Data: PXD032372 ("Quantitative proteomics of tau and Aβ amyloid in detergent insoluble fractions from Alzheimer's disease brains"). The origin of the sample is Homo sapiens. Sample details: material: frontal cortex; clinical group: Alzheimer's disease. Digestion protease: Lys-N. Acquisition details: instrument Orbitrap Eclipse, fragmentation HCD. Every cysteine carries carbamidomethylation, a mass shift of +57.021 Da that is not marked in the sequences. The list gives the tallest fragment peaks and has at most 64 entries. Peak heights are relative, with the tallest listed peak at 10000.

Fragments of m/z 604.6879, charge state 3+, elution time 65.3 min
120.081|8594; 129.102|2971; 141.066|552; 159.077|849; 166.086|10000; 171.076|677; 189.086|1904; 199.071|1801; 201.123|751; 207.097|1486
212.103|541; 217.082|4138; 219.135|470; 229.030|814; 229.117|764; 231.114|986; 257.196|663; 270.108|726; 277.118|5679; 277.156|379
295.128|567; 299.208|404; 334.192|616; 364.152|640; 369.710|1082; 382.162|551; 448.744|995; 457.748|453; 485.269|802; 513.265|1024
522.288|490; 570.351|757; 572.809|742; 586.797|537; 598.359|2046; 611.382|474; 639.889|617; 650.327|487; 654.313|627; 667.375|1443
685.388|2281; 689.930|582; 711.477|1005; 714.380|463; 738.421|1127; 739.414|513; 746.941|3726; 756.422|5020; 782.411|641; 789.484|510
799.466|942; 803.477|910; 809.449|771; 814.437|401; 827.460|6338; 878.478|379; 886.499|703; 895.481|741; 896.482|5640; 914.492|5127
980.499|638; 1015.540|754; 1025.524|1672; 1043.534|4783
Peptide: KKIEVIKPGDLGVDLTS
Estimated confidence: 0.90
Competing matches: -
Elemental formula: C81H142N20O26; Monoisotopic mass: 1811.0404 Da; Explained intensity: 14%; Protein's organism: Homo sapiens; Measured neutral mass: 1811.042 Da; Order not shown by the fragments: I3-I6, K7-L11, V13-D14, T16-S17
Peak annotations:
129.102 b2^2
189.086 y2-H2O
207.097 y2
257.196 b2
611.382 b11^2
639.889 b12^2
711.477 b6
738.421 b14-NH3^2
746.941 b14^2
803.477 b15^2
Apparently also in the isolation window: KGLGEISAASEF (2+, m/z 604.81): y1 166.086, y2 295.128, b3 299.208, y3 382.162, b5 485.269, b7 685.388, b8 756.422, b9 827.460, b10 914.492, b11 1043.534